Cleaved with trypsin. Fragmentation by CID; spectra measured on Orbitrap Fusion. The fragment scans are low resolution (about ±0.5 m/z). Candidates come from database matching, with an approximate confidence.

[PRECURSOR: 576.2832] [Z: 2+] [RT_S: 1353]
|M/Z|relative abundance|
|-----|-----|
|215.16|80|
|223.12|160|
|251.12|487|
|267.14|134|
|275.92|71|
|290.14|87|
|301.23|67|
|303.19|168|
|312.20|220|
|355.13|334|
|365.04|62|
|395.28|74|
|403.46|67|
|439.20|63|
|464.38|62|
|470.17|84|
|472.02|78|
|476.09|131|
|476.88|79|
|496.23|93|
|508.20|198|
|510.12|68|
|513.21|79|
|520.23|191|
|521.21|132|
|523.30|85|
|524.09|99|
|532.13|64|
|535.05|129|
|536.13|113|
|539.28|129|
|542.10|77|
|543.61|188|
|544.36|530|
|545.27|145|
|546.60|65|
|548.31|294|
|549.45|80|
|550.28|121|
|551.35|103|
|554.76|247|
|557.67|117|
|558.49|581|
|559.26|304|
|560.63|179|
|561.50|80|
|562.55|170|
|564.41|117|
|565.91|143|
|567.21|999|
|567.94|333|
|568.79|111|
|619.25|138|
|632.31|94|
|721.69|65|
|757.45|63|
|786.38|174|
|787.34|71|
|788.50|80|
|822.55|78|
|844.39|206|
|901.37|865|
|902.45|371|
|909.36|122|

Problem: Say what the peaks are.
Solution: 303.19: y2 +QR; 632.31: y5 +EAE; 844.39: y7 +PD; 901.37: y8 +G; 251.12: b2 +HL; 520.23: b5 +GPD; 290.14: b3-H2O; 223.12: a2; 567.21: precursor-H2O^2+; 902.45: y8 isotope

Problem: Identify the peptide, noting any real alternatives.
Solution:
- HLGPDEAEQR (prob. 99%)

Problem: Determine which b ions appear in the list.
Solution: b2 and b5.